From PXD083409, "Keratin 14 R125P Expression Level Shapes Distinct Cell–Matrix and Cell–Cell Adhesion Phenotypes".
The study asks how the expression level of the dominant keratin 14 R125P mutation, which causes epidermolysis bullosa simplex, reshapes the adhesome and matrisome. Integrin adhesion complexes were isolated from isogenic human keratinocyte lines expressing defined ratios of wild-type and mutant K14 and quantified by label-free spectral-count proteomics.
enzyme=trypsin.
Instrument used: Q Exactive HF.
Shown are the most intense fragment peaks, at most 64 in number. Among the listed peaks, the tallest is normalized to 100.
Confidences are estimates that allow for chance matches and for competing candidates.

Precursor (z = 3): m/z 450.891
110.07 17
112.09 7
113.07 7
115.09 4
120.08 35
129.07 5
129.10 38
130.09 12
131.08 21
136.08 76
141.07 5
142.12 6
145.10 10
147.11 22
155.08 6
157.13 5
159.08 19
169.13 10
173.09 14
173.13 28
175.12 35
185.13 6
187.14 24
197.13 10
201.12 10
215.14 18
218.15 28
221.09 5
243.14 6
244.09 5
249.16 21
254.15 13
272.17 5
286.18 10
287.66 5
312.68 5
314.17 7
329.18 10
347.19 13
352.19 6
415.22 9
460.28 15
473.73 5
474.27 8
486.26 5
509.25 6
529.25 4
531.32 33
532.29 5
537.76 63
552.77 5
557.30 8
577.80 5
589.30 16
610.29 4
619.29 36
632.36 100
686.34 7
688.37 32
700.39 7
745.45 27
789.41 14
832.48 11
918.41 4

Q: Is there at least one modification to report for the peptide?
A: Negative.

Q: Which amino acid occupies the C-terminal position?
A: Arginine, written R.

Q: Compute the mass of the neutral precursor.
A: It comes to 1349.651 Da, via (m/z − 1.00728) × 3.

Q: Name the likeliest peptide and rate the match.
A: LYGANEEGWRR
Confidence: 99%

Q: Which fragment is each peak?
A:
* 136.08 = imm Y
* 537.76 = y9++
* 619.29 = y10++
* 175.12 = y1
* 249.16 = a2
* 557.30 = y4-NH3
* 686.34 = y5-NH3
* 112.09 = imm R-NH3
* 352.19 = y5++
* 509.25 = y8++
* 287.66 = y4++
* 473.73 = y7++
* 529.25 = EGWR internal
* 610.29 = y10-H2O++

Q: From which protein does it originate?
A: Cathepsin L2 (CTSV, O60911), residues 39 to 49.